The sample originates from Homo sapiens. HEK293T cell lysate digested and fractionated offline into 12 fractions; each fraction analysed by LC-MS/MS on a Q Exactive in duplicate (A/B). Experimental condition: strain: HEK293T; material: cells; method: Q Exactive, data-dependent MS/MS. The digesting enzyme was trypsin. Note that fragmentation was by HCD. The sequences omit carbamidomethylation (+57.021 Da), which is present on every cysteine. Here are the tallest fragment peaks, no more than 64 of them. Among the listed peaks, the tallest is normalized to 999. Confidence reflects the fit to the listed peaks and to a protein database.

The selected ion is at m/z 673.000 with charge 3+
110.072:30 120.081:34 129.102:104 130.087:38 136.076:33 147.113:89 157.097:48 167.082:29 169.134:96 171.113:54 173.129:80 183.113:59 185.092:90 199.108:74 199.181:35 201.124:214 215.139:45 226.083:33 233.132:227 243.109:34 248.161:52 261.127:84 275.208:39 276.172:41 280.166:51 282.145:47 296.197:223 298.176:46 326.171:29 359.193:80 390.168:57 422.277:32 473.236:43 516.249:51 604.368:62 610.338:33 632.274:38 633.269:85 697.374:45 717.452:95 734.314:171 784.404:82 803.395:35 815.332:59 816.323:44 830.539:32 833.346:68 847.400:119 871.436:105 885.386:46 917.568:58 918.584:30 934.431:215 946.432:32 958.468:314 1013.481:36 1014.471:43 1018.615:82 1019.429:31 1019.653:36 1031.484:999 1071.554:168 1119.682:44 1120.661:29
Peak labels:
* 147.113 = y1 +K
* 275.208 = y2 +K
* 422.277 = y3 +F
* 610.338 = y5 +GM
* 697.374 = y6 +S
* 784.404 = y7 +S
* 871.436 = y8 +S
* 958.468 = y9 +S
* 1071.554 = y10 +L
* 261.127 = b2 +M(ox)L
* 390.168 = b3 +E
* 632.274 = b5 +NQ
* 833.346 = b7 +NS
* 946.432 = b8 +L
* 129.102 = y1-H2O
* 130.087 = y1-NH3
* 326.171 = b3-CH4SO
* 815.332 = b7-H2O
* 816.323 = b7-NH3
* 233.132 = a2
* 120.081 = imm. F
Candidate: M(ox)LENQNSLLSSSSGMFKK (99%)
Modified residues: oxidation on M1
Elemental formula: C84H141N23O30S2
Monoisotopic mass: 2015.9656 Da
Bonds covered: 13 of 17
From protein: Monocarboxylate transporter 10 (SLC16A10, Q8TF71)
Protein positions: 492-509
Precursor neutral mass: 2015.978 Da
Residues whose order the peaks leave open: M1-L2, N4-Q5, N6-S7, G14-M15
Another precursor seems to contribute: LSIPSLTCNPDK (2+, m/z 672.85): b2 201.124, y3 359.193, y4 473.236, y5 633.269, y6 734.314, y7 847.400, y8 934.431, y9 1031.484